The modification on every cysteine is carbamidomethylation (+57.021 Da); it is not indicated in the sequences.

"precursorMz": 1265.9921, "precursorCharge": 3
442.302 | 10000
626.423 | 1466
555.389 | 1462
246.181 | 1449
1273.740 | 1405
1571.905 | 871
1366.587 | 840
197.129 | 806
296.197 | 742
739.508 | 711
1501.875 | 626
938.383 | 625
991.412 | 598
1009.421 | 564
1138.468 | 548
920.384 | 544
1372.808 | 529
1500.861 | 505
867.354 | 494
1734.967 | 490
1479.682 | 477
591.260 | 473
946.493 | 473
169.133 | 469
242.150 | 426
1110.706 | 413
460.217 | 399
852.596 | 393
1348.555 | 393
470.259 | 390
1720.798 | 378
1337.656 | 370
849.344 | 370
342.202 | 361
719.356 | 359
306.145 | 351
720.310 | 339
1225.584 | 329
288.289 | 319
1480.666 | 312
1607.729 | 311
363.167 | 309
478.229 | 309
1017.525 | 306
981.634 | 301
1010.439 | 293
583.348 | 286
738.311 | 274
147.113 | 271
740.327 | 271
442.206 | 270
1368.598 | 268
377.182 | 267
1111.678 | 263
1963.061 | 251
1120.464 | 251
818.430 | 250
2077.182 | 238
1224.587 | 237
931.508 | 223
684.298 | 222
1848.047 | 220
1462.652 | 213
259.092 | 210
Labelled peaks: y1+ (147.113), y2+ (246.181), y4+ (442.302), y5+ (555.389), y6+ (626.423), y7+ (739.508), y8+ (852.596), y9+ (981.634), y11+ (1273.740), y12+ (1372.808), y13+ (1500.861), y14+ (1571.905), y15+ (1734.967), y16+ (1848.047), y17+ (1963.061), b3+ (306.145), b4+ (377.182), b5+ (478.229), b7+ (738.311), b8+ (867.354), b9+ (938.383), b10+ (1009.421), b11+ (1138.468), b13+ (1366.587), b14+ (1479.682), b15+ (1607.729), b16+ (1720.798), b5-H2O+ (460.217), b6-H2O+ (591.260), b7-H2O+ (720.310), b8-H2O+ (849.344), b9-H2O+ (920.384), b10-H2O+ (991.412), b11-H2O+ (1120.464), internal PV-CO (169.133), internal PV (197.129), internal LQ (242.150), internal EE (259.092), internal PVV (296.197), internal EVL (342.202), internal YAQ (363.167), internal EVLQ (470.259), y13+ isotope (1501.875)
Call: SAFATMEEAAEEVLQILDLYAQVYEELLAIPVVK 99%
Elemental formula: C174H275N37O55S; Theoretical neutral mass: 3794.9580 Da; Precursor mass error: -0.9 ppm; Cleavages seen: 27 of 33; Protein match: Bifunctional glutamate/proline--tRNA ligase (EPRS1, P07814); Residues: 1174-1207; Species: Homo sapiens

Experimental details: The sample was obtained from Homo sapiens. Conditions of this sample: strain: HEK293T; material: virus-like particles; genotype: GAG-unrelated bait (control). The experiment used HCD for fragmentation.